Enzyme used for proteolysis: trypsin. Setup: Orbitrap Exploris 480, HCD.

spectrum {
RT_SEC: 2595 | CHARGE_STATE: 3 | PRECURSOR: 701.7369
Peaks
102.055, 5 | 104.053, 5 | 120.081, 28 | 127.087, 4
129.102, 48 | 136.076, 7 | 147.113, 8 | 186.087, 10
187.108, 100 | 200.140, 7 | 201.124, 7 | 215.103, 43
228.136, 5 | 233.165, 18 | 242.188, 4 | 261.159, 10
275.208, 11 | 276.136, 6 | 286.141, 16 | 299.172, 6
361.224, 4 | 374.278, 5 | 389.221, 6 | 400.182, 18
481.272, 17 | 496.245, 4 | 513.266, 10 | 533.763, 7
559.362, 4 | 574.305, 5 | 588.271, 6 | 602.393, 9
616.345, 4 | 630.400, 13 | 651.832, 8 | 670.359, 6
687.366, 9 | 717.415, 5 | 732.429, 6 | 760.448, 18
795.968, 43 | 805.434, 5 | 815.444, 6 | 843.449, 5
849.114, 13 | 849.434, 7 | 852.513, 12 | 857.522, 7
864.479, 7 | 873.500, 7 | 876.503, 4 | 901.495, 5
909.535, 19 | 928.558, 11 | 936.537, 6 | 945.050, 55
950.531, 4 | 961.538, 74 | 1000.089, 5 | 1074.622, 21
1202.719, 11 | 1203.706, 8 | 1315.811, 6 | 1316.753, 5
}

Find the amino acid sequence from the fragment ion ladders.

At charge 3+, a precursor m/z of 701.7369 gives a neutral mass of 2102.189 Da.

y-ion series, C-terminus onward, starting at 19.018 (water plus a proton):
y1 147.113: +128.095 = K
y2 275.208: +128.095 = K
y3 374.278: +99.070 = V
y5 602.393: +228.115 = maybe D + L/I, or E + V; order not shown
y6 717.415: +115.022 = D
y7 864.479: +147.064 = F
y8 961.538: +97.059 = P
y9 1074.622: +113.084 = L/I
y10 1202.719: +128.097 = K
y11 1315.811: +113.092 = L/I
Interval from the last y ion to the full peptide (MH+): 787.39 = a gap, left open

With a proton (1.007) as the starting point, the b ladder from the N-terminus reads:
b2 215.103: +214.096 = maybe D + V; order not shown
b3 286.141: +71.038 = A
b4 400.182: +114.041 = N
b5 513.266: +113.084 = L/I

Joining the ladders at b 513.266 and y 1315.811: 275.13 = maybe F + Q, or K + M(+15.99); order not shown

Together the steps give [gap 214.096]ANL[gap 275.13]LKLPFD[gap 228.115]VKK, with each open stretch written as its mass. I and L are not distinguished.

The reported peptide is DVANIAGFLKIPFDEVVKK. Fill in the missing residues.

- DV: calculated 214.095, observed 214.096
- AGF: calculated 275.127, observed 275.13
- EV: calculated 228.111, observed 228.115
The whole peptide comes to 2102.178 Da, against 2102.189 measured.

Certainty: 0.99
Peaks accounted for:
  102.055 imm E
  120.081 imm F
  129.102 y1-H2O
  147.113 y1
  186.087 int AN
  187.108 a2
  200.140 int NI-CO
  215.103 b2
  228.136 int NI
  233.165 int FL-CO
  242.188 int LK
  261.159 int FL
  275.208 y2
  276.136 int AGF
  286.141 b3
  299.172 int ANI
  374.278 y3
  389.221 int IAGF
  400.182 b4
  481.272 y8(2+)
  496.245 b5-NH3
  513.266 b5
  588.271 int PFDEV
  602.393 y5
  717.415 y6
  760.448 y13(2+)
  795.968 y14(2+)
  852.513 y15(2+)
  864.479 y7
  909.535 y16(2+)
  936.537 y17-NH3(2+)
  945.050 y17(2+)
  961.538 y8
  1074.622 y9
  1202.719 y10
  1315.811 y11